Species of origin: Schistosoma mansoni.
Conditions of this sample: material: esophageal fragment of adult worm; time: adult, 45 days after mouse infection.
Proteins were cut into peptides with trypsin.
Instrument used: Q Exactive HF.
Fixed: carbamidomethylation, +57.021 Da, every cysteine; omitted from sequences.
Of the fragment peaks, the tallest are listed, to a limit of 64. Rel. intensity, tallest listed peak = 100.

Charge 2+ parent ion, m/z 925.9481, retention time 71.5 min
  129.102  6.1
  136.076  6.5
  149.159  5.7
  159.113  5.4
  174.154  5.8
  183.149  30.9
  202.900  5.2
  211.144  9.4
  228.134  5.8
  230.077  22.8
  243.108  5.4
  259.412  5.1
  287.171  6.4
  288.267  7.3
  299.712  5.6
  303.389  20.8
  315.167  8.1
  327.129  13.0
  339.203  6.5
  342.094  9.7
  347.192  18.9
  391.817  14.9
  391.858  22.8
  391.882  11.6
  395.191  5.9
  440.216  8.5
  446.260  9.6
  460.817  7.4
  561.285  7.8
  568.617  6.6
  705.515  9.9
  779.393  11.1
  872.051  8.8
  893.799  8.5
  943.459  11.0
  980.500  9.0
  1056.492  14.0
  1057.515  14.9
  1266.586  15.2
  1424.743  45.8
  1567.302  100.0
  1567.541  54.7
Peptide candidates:
  DNPIQNLNYAFDVAEK: 99%
PTMs: none
Calculated mass: 1849.8846 Da
Cleavages seen: 8 of 15
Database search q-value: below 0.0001
Species: Schistosoma mansoni
Residues the ladder does not order: D1-N2, Q5-L7, N8-Y9, A10-F11, A14-K16
What each peak is:
  129.102 y1-H2O
  136.076 imm Y
  230.077 b2
  327.129 b3
  339.203 int. PIQ
  347.192 y3
  440.216 b4
  446.260 y4
  561.285 y5
  779.393 y7
  1056.492 y9